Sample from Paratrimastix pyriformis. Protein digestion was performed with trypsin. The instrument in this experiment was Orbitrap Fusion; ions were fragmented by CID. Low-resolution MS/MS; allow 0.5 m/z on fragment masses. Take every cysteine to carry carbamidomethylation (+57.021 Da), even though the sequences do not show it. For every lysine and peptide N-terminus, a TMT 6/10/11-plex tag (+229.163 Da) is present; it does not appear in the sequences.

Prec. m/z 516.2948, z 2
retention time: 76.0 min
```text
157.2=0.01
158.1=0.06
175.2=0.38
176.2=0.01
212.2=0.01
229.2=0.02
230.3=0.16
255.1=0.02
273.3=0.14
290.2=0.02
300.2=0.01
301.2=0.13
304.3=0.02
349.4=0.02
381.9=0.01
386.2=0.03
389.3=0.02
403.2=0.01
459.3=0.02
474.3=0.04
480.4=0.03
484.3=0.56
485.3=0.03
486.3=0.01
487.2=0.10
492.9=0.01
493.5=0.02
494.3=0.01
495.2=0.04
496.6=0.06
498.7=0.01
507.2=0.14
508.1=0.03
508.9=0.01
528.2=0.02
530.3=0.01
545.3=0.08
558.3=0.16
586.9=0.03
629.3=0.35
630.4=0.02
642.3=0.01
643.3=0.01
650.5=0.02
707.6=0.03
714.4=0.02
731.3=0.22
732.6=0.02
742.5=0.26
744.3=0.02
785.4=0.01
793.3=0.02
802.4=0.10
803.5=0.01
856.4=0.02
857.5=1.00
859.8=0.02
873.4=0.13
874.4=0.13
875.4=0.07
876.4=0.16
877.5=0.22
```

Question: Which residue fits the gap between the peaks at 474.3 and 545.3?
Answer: The spacing of 71.0 matches alanine (A), whose residue mass is 71.0.

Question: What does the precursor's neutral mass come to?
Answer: M = (m/z − 1.00728) × 2 = 1030.575 Da.

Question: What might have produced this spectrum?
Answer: AWAAIDR [99%]

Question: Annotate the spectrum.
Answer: 158.1 [y1-NH3], 175.2 [y1], 273.3 [a1], 301.2 [b1], 386.2 [y3-NH3], 459.3 [a2], 474.3 [y4], 487.2 [b2], 507.2 [precursor-H2O++], 545.3 [y5], 558.3 [b3], 629.3 [b4], 630.4 [b4 M+1], 731.3 [y6], 742.5 [b5], 857.5 [b6]